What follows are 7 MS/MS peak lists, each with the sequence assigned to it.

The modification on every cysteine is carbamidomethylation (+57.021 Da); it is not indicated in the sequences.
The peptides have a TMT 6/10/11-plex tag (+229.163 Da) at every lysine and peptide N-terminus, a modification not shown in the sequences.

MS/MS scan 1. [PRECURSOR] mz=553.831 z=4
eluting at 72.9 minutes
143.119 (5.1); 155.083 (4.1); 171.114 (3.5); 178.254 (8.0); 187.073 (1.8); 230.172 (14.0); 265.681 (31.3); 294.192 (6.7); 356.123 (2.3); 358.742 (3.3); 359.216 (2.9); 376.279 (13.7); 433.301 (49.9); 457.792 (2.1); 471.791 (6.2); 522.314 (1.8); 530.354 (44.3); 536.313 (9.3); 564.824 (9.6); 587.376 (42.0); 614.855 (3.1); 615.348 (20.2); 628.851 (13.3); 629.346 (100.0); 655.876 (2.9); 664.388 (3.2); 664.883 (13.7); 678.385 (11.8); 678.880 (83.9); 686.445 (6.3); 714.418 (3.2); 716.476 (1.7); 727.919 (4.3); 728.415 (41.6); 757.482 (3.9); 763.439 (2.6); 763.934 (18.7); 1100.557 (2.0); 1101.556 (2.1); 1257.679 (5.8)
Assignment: EKPQ[+0.9840]EGEVVAVGPGK [95%]
Chemical formula: C90[13C]12H169N20[15N]3O30
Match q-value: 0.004
Measured neutral mass: 2211.295 Da
Matched peaks:
143.119 (5.1) <int VA-CO>; 155.083 (4.1) <int GP>; 171.114 (3.5) <int VA>; 178.254 (8.0) <?>; 187.073 (1.8) <int EG>; 230.172 (14.0) <cleaved tag>; 265.681 (31.3) <y3^2>; 294.192 (6.7) <y4^2>; 356.123 (2.3) <?>; 358.742 (3.3) <b2^2>; 359.216 (2.9) <b1>; 376.279 (13.7) <y1>; 433.301 (49.9) <y2>; 457.792 (2.1) <?>; 471.791 (6.2) <b4^2>; 522.314 (1.8) <?>; 530.354 (44.3) <y3>; 536.313 (9.3) <b5^2>; 564.824 (9.6) <b6^2>; 587.376 (42.0) <y4>; 614.855 (3.1) <?>; 615.348 (20.2) <?>; 628.851 (13.3) <?>; 629.346 (100.0) <b7^2>; 655.876 (2.9) <?>; 664.388 (3.2) <?>; 664.883 (13.7) <?>; 678.385 (11.8) <?>; 678.880 (83.9) <b8^2>; 686.445 (6.3) <y5>; 714.418 (3.2) <?>; 716.476 (1.7) <b2>; 727.919 (4.3) <?>; 728.415 (41.6) <b9^2>; 757.482 (3.9) <y6>; 763.439 (2.6) <?>; 763.934 (18.7) <b10^2>; 1100.557 (2.0) <?>; 1101.556 (2.1) <?>; 1257.679 (5.8) <b7>

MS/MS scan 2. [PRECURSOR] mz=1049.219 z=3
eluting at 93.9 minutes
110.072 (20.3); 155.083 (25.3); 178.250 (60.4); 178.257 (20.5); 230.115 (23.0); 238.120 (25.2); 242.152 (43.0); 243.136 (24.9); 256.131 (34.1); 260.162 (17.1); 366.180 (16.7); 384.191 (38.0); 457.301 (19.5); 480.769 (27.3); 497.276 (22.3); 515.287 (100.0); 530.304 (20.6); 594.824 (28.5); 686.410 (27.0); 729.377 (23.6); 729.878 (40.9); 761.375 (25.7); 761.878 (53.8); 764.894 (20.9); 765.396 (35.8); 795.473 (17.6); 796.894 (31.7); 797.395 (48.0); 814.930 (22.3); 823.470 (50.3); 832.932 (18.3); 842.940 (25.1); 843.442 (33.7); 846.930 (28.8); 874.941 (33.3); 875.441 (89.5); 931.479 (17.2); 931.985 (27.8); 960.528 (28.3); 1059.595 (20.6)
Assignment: NLATGHHVEM[+15.9949]GEAVGIIAAQSIGEPGTQL [90%]
Chemical formula: C132[13C]4H222N37[15N]O45S
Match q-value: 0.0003
Measured neutral mass: 3144.635 Da
Matched peaks:
110.072 (20.3) <H immonium>; 155.083 (25.3) <int PG>; 178.250 (60.4) <?>; 178.257 (20.5) <?>; 230.115 (23.0) <int TQ>; 238.120 (25.2) <int PGT-H2O>; 242.152 (43.0) <y2-H2O>; 243.136 (24.9) <y2-NH3>; 256.131 (34.1) <int PGT>; 260.162 (17.1) <y2>; 366.180 (16.7) <int HVE>; 384.191 (38.0) <int PGTQ>; 457.301 (19.5) <b2>; 480.769 (27.3) <b7^2>; 497.276 (22.3) <y5-H2O>; 515.287 (100.0) <y5>; 530.304 (20.6) <b8^2>; 594.824 (28.5) <b9^2>; 686.410 (27.0) <b5>; 729.377 (23.6) <?>; 729.878 (40.9) <?>; 761.375 (25.7) <b12^2>; 761.878 (53.8) <?>; 764.894 (20.9) <?>; 765.396 (35.8) <?>; 795.473 (17.6) <a6>; 796.894 (31.7) <b13^2>; 797.395 (48.0) <b13^2 isotope>; 814.930 (22.3) <?>; 823.470 (50.3) <b6>; 832.932 (18.3) <?>; 842.940 (25.1) <?>; 843.442 (33.7) <?>; 846.930 (28.8) <?>; 874.941 (33.3) <b15^2>; 875.441 (89.5) <?>; 931.479 (17.2) <b16^2>; 931.985 (27.8) <b16^2 isotope>; 960.528 (28.3) <b7>; 1059.595 (20.6) <b8>

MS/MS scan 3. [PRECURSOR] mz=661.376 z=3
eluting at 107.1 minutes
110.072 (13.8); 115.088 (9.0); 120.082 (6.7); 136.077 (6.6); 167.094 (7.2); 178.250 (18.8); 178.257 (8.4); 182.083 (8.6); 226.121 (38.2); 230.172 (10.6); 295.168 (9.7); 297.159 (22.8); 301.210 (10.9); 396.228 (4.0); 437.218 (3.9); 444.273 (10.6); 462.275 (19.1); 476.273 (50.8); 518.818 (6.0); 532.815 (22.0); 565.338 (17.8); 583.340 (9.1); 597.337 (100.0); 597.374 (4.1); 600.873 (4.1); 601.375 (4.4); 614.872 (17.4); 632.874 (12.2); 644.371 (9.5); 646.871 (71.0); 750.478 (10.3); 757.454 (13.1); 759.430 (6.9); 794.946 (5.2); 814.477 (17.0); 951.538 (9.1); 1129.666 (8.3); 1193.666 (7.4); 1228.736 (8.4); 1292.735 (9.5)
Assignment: APM[+15.9949]VIGHLEVPQAVIY [95%]; or AP[+15.9949]MVIGHLEVPQAVIY [5%]
Chemical formula: C89[13C]4H149N20[15N]O24S
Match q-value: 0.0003
Measured neutral mass: 1981.106 Da
Matched peaks for the first candidate:
110.072 (13.8) <H immonium>; 115.088 (9.0) <?>; 120.082 (6.7) <?>; 136.077 (6.6) <Y immonium>; 167.094 (7.2) <?>; 178.250 (18.8) <?>; 178.257 (8.4) <?>; 182.083 (8.6) <y1>; 226.121 (38.2) <int PQ>; 230.172 (10.6) <cleaved tag>; 295.168 (9.7) <y2>; 297.159 (22.8) <int PQA>; 301.210 (10.9) <b1>; 396.228 (4.0) <int VPQA>; 437.218 (3.9) <int GHLE>; 444.273 (10.6) <?>; 462.275 (19.1) <?>; 476.273 (50.8) <b7^2>; 518.818 (6.0) <?>; 532.815 (22.0) <b8^2>; 565.338 (17.8) <?>; 583.340 (9.1) <?>; 597.337 (100.0) <b9^2>; 597.374 (4.1) <?>; 600.873 (4.1) <?>; 601.375 (4.4) <?>; 614.872 (17.4) <?>; 632.874 (12.2) <?>; 644.371 (9.5) <b4>; 646.871 (71.0) <b10^2>; 750.478 (10.3) <b6-CH4SO>; 757.454 (13.1) <b5>; 759.430 (6.9) <b12^2>; 794.946 (5.2) <b13^2>; 814.477 (17.0) <b6>; 951.538 (9.1) <b7>; 1129.666 (8.3) <b9-CH4SO>; 1193.666 (7.4) <b9>; 1228.736 (8.4) <b10-CH4SO>; 1292.735 (9.5) <b10>

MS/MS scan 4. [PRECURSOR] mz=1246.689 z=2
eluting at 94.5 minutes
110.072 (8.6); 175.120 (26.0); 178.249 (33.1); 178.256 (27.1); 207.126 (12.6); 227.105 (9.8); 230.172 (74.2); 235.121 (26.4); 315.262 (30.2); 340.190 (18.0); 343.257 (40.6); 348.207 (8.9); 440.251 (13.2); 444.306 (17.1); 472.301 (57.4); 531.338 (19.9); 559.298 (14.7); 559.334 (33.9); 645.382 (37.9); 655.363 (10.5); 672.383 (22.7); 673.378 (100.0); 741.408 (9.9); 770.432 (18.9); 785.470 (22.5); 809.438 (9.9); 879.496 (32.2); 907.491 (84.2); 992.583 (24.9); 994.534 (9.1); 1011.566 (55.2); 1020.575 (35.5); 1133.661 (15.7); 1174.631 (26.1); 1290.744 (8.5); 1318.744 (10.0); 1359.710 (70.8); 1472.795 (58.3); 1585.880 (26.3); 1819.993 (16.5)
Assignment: IESNPHLLGQYPEILNQAAR [99%]
Chemical formula: C108[13C]4H179N30[15N]O33
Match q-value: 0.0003
Measured neutral mass: 2491.363 Da
Matched peaks:
110.072 (8.6) <H immonium>; 175.120 (26.0) <y1>; 178.249 (33.1) <?>; 178.256 (27.1) <?>; 207.126 (12.6) <int PH-CO>; 227.105 (9.8) <int PE>; 230.172 (74.2) <cleaved tag>; 235.121 (26.4) <int PH>; 315.262 (30.2) <a1>; 340.190 (18.0) <int PEI>; 343.257 (40.6) <b1>; 348.207 (8.9) <int PHL>; 440.251 (13.2) <?>; 444.306 (17.1) <a2>; 472.301 (57.4) <b2>; 531.338 (19.9) <a3>; 559.298 (14.7) <y5>; 559.334 (33.9) <b3>; 645.382 (37.9) <a4>; 655.363 (10.5) <b4-H2O>; 672.383 (22.7) <y6>; 673.378 (100.0) <b4>; 741.408 (9.9) <b11^2>; 770.432 (18.9) <b5>; 785.470 (22.5) <y7>; 809.438 (9.9) <?>; 879.496 (32.2) <a6>; 907.491 (84.2) <b6>; 992.583 (24.9) <a7>; 994.534 (9.1) <y9-NH3>; 1011.566 (55.2) <y9>; 1020.575 (35.5) <b7>; 1133.661 (15.7) <b8>; 1174.631 (26.1) <y10>; 1290.744 (8.5) <a10>; 1318.744 (10.0) <b10>; 1359.710 (70.8) <y12>; 1472.795 (58.3) <y13>; 1585.880 (26.3) <y14>; 1819.993 (16.5) <y16>

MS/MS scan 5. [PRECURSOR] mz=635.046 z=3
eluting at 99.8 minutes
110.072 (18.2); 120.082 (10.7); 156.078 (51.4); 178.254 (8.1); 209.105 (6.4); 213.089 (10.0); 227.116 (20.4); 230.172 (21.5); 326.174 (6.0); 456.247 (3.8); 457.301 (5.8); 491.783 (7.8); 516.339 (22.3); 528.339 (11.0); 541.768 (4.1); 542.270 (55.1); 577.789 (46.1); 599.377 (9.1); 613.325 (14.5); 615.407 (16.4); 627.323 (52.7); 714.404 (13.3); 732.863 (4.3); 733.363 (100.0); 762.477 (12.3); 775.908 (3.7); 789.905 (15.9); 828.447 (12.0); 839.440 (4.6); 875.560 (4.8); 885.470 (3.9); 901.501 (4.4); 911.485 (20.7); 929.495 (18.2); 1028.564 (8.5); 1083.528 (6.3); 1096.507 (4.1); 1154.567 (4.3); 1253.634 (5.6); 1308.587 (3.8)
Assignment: NLAADGGTVLFVGT[-18.0106]K [90%]
Chemical formula: C81[13C]8H145N19[15N]2O24
Measured neutral mass: 1902.116 Da
Matched peaks:
110.072 (18.2) <?>; 120.082 (10.7) <F immonium>; 156.078 (51.4) <?>; 178.254 (8.1) <?>; 209.105 (6.4) <?>; 213.089 (10.0) <?>; 227.116 (20.4) <?>; 230.172 (21.5) <cleaved tag>; 326.174 (6.0) <?>; 456.247 (3.8) <?>; 457.301 (5.8) <b2>; 491.783 (7.8) <?>; 516.339 (22.3) <y3>; 528.339 (11.0) <b3>; 541.768 (4.1) <?>; 542.270 (55.1) <?>; 577.789 (46.1) <?>; 599.377 (9.1) <b4>; 613.325 (14.5) <?>; 615.407 (16.4) <y4>; 627.323 (52.7) <?>; 714.404 (13.3) <b5>; 732.863 (4.3) <?>; 733.363 (100.0) <?>; 762.477 (12.3) <y5>; 775.908 (3.7) <?>; 789.905 (15.9) <?>; 828.447 (12.0) <b7>; 839.440 (4.6) <?>; 875.560 (4.8) <y6>; 885.470 (3.9) <?>; 901.501 (4.4) <a8>; 911.485 (20.7) <b8-H2O>; 929.495 (18.2) <b8>; 1028.564 (8.5) <b9>; 1083.528 (6.3) <?>; 1096.507 (4.1) <?>; 1154.567 (4.3) <?>; 1253.634 (5.6) <?>; 1308.587 (3.8) <?>

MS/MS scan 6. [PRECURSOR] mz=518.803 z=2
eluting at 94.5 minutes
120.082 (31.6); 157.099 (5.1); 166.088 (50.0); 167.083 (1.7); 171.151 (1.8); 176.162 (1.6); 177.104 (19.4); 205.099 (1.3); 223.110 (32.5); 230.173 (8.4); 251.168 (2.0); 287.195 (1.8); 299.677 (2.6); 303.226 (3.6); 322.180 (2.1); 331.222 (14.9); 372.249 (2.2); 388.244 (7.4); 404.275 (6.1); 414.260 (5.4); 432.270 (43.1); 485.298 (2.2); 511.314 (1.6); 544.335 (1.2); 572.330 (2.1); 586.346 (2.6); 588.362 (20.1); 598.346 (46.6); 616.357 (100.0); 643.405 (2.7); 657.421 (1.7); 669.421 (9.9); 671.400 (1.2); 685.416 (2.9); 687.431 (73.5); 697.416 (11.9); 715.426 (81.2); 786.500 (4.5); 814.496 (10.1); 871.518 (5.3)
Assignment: TTPSVVGF [99%]
Chemical formula: C45[13C]4H78N9[15N]O14
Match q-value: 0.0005
Measured neutral mass: 1035.591 Da
Matched peaks:
120.082 (31.6) <F immonium>; 157.099 (5.1) <int VG>; 166.088 (50.0) <y1>; 167.083 (1.7) <?>; 171.151 (1.8) <?>; 176.162 (1.6) <?>; 177.104 (19.4) <?>; 205.099 (1.3) <y2-H2O>; 223.110 (32.5) <y2>; 230.173 (8.4) <cleaved tag>; 251.168 (2.0) <?>; 287.195 (1.8) <?>; 299.677 (2.6) <?>; 303.226 (3.6) <a1>; 322.180 (2.1) <y3>; 331.222 (14.9) <b1>; 372.249 (2.2) <?>; 388.244 (7.4) <?>; 404.275 (6.1) <a2>; 414.260 (5.4) <b2-H2O>; 432.270 (43.1) <b2>; 485.298 (2.2) <?>; 511.314 (1.6) <b3-H2O>; 544.335 (1.2) <?>; 572.330 (2.1) <?>; 586.346 (2.6) <?>; 588.362 (20.1) <a4>; 598.346 (46.6) <b4-H2O>; 616.357 (100.0) <b4>; 643.405 (2.7) <?>; 657.421 (1.7) <?>; 669.421 (9.9) <?>; 671.400 (1.2) <?>; 685.416 (2.9) <?>; 687.431 (73.5) <a5>; 697.416 (11.9) <b5-H2O>; 715.426 (81.2) <b5>; 786.500 (4.5) <a6>; 814.496 (10.1) <b6>; 871.518 (5.3) <b7>

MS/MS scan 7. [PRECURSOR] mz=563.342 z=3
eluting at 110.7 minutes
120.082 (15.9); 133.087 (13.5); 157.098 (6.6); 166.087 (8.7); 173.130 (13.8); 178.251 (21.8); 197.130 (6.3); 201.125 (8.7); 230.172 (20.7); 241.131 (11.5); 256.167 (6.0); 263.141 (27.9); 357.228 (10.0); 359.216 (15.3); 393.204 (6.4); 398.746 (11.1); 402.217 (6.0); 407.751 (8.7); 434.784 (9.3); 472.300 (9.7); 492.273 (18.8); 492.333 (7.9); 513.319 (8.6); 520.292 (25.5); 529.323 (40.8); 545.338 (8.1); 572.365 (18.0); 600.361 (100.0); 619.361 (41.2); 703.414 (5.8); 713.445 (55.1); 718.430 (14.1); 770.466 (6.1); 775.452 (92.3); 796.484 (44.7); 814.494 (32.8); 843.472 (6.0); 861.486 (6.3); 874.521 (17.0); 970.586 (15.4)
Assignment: ELGALTVGVVTRPF [99%]
Chemical formula: C75[13C]4H131N18[15N]O21
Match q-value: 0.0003
Measured neutral mass: 1687.004 Da
Matched peaks:
120.082 (15.9) <F immonium>; 133.087 (13.5) <?>; 157.098 (6.6) <int VG>; 166.087 (8.7) <y1>; 173.130 (13.8) <int TV-CO>; 178.251 (21.8) <?>; 197.130 (6.3) <?>; 201.125 (8.7) <int TV>; 230.172 (20.7) <cleaved tag>; 241.131 (11.5) <?>; 256.167 (6.0) <int VGV>; 263.141 (27.9) <y2>; 357.228 (10.0) <int VTR>; 359.216 (15.3) <b1>; 393.204 (6.4) <?>; 398.746 (11.1) <?>; 402.217 (6.0) <y3-NH3>; 407.751 (8.7) <?>; 434.784 (9.3) <?>; 472.300 (9.7) <b2>; 492.273 (18.8) <?>; 492.333 (7.9) <?>; 513.319 (8.6) <?>; 520.292 (25.5) <y4>; 529.323 (40.8) <b3>; 545.338 (8.1) <?>; 572.365 (18.0) <a4>; 600.361 (100.0) <b4>; 619.361 (41.2) <y5>; 703.414 (5.8) <?>; 713.445 (55.1) <b5>; 718.430 (14.1) <y6>; 770.466 (6.1) <?>; 775.452 (92.3) <y7>; 796.484 (44.7) <b6-H2O>; 814.494 (32.8) <b6>; 843.472 (6.0) <?>; 861.486 (6.3) <?>; 874.521 (17.0) <y8>; 970.586 (15.4) <b8>

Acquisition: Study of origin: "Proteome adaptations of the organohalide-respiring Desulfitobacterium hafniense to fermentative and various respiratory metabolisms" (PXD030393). The sample was sourced from Desulfitobacterium hafniense DCB-2. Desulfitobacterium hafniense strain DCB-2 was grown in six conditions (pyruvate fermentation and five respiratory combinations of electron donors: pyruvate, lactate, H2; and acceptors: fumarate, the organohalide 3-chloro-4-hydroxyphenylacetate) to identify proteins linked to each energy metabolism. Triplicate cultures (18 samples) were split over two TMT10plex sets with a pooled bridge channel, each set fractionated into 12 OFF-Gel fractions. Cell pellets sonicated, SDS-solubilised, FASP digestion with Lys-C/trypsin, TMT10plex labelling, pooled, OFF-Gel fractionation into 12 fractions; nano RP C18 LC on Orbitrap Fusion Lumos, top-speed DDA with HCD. Protease: trypsin. Instrument: Orbitrap Fusion Lumos, HCD.